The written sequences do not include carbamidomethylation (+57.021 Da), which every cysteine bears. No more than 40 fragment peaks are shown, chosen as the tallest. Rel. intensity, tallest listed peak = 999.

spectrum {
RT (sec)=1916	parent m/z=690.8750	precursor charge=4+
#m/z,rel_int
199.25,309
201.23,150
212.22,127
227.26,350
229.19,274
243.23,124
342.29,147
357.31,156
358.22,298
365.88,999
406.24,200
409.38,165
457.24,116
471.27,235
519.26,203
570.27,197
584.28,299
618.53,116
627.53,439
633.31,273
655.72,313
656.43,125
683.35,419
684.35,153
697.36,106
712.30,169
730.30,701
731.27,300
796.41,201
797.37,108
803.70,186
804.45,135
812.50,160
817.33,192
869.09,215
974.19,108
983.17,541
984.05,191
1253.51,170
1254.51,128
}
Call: ILVEEVLPMIQNKPPELSPNLACR
Assignment confidence: 0.99
Also possible: none found
Modifications: only the fixed ones
Calculated mass: 2759.4714 Da
Explained intensity: 74%
Bond coverage: 12 of 23
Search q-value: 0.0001
From protein: Integrator complex subunit 10 (IntS10, Q9VZM7)
Organism: Drosophila melanogaster
Measured neutral mass: 2759.471 Da
Assigned peaks: a2 = 199.25; b2 = 227.26; b6^2 = 342.29; y6^2 = 365.88; y3 = 406.24; y7^2 = 409.38; y4 = 519.26; b5 = 584.28; y11^2 = 627.53; y5 = 633.31; y17^3 = 655.72; b6 = 683.35; b6 iso1 = 684.35; y6-H2O = 712.30; y6 = 730.30; y6 iso1 = 731.27; b7 = 796.41; b7 iso1 = 797.37; y14^2 = 812.50; y7 = 817.33; y15^2 = 869.09; y17-H2O^2 = 974.19; y17^2 = 983.17; y11 = 1253.51; y11 iso1 = 1254.51

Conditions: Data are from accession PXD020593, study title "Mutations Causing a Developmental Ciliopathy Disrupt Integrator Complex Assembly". Species listed for the study: Drosophila melanogaster and Homo sapiens. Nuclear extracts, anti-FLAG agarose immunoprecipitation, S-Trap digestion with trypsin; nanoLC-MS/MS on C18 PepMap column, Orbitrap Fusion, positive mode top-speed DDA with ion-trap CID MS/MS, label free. Conditions of this sample: strain: S2. The sample was digested using trypsin. Instrument for these spectra: Orbitrap Fusion. The fragment scans are low resolution (about ±0.5 m/z).